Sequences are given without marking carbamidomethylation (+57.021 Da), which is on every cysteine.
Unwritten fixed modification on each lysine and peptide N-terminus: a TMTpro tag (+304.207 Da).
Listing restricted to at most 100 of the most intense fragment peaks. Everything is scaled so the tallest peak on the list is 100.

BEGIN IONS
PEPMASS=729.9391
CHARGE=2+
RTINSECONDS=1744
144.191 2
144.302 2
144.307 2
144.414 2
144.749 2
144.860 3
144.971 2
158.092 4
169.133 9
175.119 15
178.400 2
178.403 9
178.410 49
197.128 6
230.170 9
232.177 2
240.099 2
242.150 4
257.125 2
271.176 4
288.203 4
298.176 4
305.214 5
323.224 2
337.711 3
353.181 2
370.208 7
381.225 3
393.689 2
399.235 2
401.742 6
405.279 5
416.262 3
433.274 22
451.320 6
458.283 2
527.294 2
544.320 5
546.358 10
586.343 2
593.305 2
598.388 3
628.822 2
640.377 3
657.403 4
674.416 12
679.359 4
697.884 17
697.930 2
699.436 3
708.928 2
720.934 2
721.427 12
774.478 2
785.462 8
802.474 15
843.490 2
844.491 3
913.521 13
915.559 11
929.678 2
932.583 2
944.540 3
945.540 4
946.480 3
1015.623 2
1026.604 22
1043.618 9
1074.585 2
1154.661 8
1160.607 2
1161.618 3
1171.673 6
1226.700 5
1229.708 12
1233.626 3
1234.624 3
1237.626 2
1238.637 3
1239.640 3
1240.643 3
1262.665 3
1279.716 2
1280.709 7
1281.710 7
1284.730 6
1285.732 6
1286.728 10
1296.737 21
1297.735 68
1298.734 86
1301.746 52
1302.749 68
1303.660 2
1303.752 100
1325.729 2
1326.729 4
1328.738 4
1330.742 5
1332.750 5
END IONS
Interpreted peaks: 175.119 y1, 288.203 y2, 416.262 y3, 544.320 y4, 657.403 y5, 785.462 y6, 913.521 y7, 1026.604 y8, 433.274 b1, 546.358 b2, 674.416 b3, 802.474 b4, 915.559 b5, 1043.618 b6, 1171.673 b7, 158.092 y1-NH3, 271.176 y2-NH3, 399.235 y3-NH3, 527.294 y4-NH3, 640.377 y5-NH3, 405.279 a1, 774.478 a4, 1015.623 a6, 720.934 precursor-H2O²⁺, 721.427 precursor-NH3²⁺, 370.208 internal LQQ, 305.214 whole tag
Match: QLQQLQQLR
Confidence: 99%
Mods: only the fixed ones
Monoisotopic mass: 1457.8639 Da
Explained intensity: 23%
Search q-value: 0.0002
From protein: U4/U6.U5 tri-snRNP-associated protein 1 (SART1, O43290)
Position in protein: 511-519

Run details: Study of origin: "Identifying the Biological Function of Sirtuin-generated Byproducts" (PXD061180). The origin of the sample is Homo sapiens. Conditions of this sample: strain: HCT116; material: cell lysate; extract: soluble fraction after 48-58 °C heat gradient; multiplexed treatments: water control, O-acetyl-ADP-ribose, ADP-ribose, nicotinamide, NAD, AMP (1 mM each). Proteolysis: trypsin. For these measurements the instrument was Orbitrap Fusion Lumos and fragmentation was done by HCD.